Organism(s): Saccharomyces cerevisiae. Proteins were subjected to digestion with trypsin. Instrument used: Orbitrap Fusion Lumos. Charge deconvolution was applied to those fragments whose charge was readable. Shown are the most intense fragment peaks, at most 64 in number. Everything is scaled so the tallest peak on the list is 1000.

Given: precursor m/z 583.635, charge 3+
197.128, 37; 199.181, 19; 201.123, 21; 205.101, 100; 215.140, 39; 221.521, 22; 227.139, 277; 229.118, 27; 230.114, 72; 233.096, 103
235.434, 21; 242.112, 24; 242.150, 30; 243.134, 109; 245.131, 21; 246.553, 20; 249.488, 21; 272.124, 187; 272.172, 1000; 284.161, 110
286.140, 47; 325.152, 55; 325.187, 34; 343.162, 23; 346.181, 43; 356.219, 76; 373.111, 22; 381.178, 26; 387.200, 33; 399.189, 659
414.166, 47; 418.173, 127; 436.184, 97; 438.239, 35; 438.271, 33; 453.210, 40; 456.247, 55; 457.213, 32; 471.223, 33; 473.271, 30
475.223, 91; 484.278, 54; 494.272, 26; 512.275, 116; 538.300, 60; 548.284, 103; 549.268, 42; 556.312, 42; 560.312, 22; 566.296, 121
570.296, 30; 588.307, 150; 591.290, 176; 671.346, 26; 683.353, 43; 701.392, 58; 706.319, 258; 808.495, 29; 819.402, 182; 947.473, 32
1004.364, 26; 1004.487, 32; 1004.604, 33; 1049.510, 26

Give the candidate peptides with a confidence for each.
TMLELITQLDGFDPR, near certain

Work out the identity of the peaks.
y2+ = 272.172 | y6+ = 706.319 | y7+ = 819.402 | y5+ = 591.290 | b5+ = 588.307 | int(LE) = 243.134 | b2+ = 233.096 | a2+ = 205.101 | b4+ = 475.223 | int(LEL) = 356.219 | int(TQ) = 230.114 | b6+ = 701.392 | int(LDG) = 286.140 | b3+ = 346.181 | int(IT) = 215.140 | int(IT-H2O) = 197.128 | y3+ = 387.200 | b4-H2O+ = 457.213 | b5-H2O+ = 570.296 | int(QL) = 242.150 | int(LD) = 229.118 | a5+ = 560.312 | int(LD-CO) = 201.123 | int(ML) = 245.131